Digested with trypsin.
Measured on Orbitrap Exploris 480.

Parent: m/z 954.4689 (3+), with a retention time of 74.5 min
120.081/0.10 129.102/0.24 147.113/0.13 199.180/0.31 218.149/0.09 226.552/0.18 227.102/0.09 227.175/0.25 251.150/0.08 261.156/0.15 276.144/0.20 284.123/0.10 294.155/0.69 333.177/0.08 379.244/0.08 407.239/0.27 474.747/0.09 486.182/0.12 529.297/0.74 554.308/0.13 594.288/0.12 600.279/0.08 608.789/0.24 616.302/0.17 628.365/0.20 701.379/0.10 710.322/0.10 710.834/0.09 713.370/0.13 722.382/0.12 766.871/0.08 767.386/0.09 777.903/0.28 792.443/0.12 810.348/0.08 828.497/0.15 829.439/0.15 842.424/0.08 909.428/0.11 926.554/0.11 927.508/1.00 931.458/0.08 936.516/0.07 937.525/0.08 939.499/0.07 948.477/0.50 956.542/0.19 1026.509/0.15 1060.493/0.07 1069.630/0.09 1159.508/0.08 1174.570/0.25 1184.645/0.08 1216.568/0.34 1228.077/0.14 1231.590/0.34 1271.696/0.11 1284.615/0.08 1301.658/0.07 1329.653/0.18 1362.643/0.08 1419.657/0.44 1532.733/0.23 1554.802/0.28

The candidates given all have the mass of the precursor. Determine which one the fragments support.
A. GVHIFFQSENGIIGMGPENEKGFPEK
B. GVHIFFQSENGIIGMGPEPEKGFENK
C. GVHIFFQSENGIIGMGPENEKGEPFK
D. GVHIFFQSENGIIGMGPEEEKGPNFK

Candidate B, GVHIFFQSENGIIGMGPEPEKGFENK.

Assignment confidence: 0.99
Assigned peaks:
ion	m/z
imm F	120.081
a2	129.102
y1	147.113
int II-CO	199.180
int PE	227.102
int II	227.175
int HI	251.150
y2	261.156
b3-H2O	276.144
int GPE	284.123
b3	294.155
a4	379.244
b4	407.239
y8^2	474.747
b5	554.308
y5	594.288
b11-NH3^2	600.279
b11^2	608.789
y11^2	616.302
b6	701.379
y13^2	710.322
b13-NH3^2	713.370
y6	722.382
y14^2	766.871
b7	829.439
y8-NH3	931.458
y8	948.477
y9-NH3	1060.493
y10	1174.570
b11	1216.568
y22^2	1228.077
y11	1231.590
y23^2	1284.615
a12	1301.658
b12	1329.653
y12	1362.643
y13	1419.657
y14	1532.733